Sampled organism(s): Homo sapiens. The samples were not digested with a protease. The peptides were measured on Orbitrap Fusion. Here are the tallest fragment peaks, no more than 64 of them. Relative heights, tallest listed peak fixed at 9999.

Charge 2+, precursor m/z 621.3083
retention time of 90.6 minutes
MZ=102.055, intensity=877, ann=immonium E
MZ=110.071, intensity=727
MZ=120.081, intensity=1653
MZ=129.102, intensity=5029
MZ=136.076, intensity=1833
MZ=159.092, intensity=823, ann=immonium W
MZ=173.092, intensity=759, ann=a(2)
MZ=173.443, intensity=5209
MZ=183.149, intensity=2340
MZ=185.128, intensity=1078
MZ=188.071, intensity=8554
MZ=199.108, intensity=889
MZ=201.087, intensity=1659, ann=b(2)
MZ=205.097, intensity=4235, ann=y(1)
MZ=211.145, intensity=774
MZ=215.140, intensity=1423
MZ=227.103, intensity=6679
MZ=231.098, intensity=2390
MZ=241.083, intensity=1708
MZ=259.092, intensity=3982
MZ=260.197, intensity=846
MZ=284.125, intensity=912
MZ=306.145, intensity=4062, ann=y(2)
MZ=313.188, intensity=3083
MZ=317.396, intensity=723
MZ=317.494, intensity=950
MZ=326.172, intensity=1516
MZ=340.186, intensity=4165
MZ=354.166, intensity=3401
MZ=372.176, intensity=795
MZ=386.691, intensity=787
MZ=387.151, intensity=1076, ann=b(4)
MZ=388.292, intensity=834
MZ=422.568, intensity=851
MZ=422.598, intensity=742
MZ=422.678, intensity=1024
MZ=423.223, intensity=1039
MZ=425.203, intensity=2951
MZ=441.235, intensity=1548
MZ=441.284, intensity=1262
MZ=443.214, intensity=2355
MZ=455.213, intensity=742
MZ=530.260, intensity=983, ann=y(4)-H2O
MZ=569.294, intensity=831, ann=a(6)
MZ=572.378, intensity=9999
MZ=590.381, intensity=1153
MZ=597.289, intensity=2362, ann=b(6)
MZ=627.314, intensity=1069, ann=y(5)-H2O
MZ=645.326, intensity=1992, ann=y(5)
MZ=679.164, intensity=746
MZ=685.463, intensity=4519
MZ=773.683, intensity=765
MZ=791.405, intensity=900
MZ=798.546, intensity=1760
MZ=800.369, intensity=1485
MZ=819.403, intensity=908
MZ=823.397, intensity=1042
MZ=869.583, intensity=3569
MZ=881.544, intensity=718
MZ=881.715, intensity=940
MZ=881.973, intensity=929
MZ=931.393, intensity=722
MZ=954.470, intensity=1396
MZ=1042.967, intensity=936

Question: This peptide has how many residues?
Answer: The peptide has 11 residues.

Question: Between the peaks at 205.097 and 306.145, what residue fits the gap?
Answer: The distance between the peaks is 101.048, which fits the residue mass of threonine (T), 101.048.

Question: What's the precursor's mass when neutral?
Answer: Taking the proton mass 1.00728 off the m/z and then multiplying by 2 gives 1240.602 Da.

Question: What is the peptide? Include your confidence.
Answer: AEGEPIPEITW
ID confidence: 99%
Runners-up: -
Another precursor seems to contribute: EEIAIIPSKKL, 2+, precursor 620.88. Ions: 259.092 is b(2); 260.197 is y(2); 372.176 is b(3); 388.292 is y(3); 443.214 is b(4); 572.378 is y(5); 685.463 is y(6); 798.546 is y(7); 869.583 is y(8)